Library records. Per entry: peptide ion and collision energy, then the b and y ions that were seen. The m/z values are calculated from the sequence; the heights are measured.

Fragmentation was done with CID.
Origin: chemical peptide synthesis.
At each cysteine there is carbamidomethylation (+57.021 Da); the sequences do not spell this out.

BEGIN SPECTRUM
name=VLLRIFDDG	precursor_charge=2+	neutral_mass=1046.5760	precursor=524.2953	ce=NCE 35
# Product m/z	abundance	Ion
191.066	8.00	y2+
213.160	28.00	b2+
306.093	18.99	y3+
326.244	4.00	b3+
361.677	2.00	y6++
371.752	2.00	b6++
418.219	2.00	y7++
429.266	5.00	b7++
453.162	21.00	y4+
474.761	5.00	y8++
482.345	17.00	b4+
486.779	74.02	b8++
566.246	12.00	y5+
595.429	31.01	b5+
722.347	18.01	y6+
742.497	64.01	b6+
835.431	100.00	y7+
857.524	33.01	b7+
948.515	5.00	y8+
END SPECTRUM

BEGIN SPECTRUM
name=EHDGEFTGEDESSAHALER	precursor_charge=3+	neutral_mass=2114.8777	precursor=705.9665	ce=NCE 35
# Product m/z	abundance	Ion
267.109	4.54	b2+
304.162	2.27	y2+
313.174	4.54	y5++
348.693	1.14	y6++
382.136	3.41	b3+
392.209	2.27	y7++
417.246	5.68	y3+
435.725	9.09	y8++
488.283	13.64	y4+
500.246	10.23	y9++
557.760	10.23	y10++
559.207	1.14	b10++
568.200	2.27	b5+
622.281	4.54	y11++
625.342	15.91	y5+
650.792	20.46	y12++
667.244	1.14	b12++
696.379	9.09	y6+
715.268	1.14	b6+
774.850	85.21	y14++
783.411	7.95	y7+
814.808	1.14	b15++
816.316	1.14	b7+
839.371	5.68	y15++
850.327	2.27	b16++
867.882	48.85	y16++
870.443	10.23	y8+
906.869	2.27	b17++
925.395	100.00	y17++
971.390	3.41	b18++
999.485	4.54	y9+
1002.380	1.14	b9+
1114.512	3.41	y10+
1117.407	2.27	b10+
1300.576	1.14	y12+
END SPECTRUM

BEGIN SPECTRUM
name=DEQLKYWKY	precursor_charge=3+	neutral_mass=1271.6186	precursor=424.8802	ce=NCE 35
# Product m/z	abundance	Ion
155.592	8.00	y2++
182.081	32.01	y1+
245.077	27.00	b2+
248.631	2.00	y3++
307.661	12.00	b5++
310.176	12.00	y2+
330.163	12.00	y4++
373.135	13.00	b3+
389.193	4.00	b6++
394.211	31.01	y5++
450.753	52.00	y6++
482.232	1.00	b7++
486.219	12.00	b4+
496.255	11.00	y3+
514.782	100.00	y7++
546.280	71.00	b8++
579.303	10.00	y8++
614.314	3.00	b5+
659.319	18.99	y4+
END SPECTRUM

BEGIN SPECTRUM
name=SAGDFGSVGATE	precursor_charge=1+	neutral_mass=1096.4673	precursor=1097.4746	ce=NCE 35
# Product m/z	abundance	Ion
377.167	4.12	y4+
476.235	8.25	y5+
478.193	4.12	b5+
535.215	9.28	b6+
563.267	11.34	y6+
620.289	20.62	y7+
622.247	15.47	b7+
721.315	100.00	b8+
767.357	34.01	y8+
778.337	15.47	b9+
849.374	68.02	b10+
882.384	4.12	y9+
939.405	32.98	y10+
950.421	74.22	b11+
END SPECTRUM

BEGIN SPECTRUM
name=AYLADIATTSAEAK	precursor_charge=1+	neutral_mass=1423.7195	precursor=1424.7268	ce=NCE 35
# Product m/z	abundance	Ion
418.230	2.00	y4+
419.229	1.00	b4+
505.262	24.00	y5+
534.256	13.00	b5+
606.309	27.00	y6+
647.340	21.00	b6+
707.357	68.99	y7+
718.377	32.01	b7+
778.394	64.01	y8+
819.425	18.99	b8+
891.478	100.00	y9+
920.472	10.00	b9+
1006.505	27.00	y10+
1007.504	7.00	b10+
1077.542	20.00	y11+
1078.542	7.00	b11+
1190.626	27.00	y12+
1207.584	17.00	b12+
1278.621	18.99	b13+
1353.690	3.00	y13+
END SPECTRUM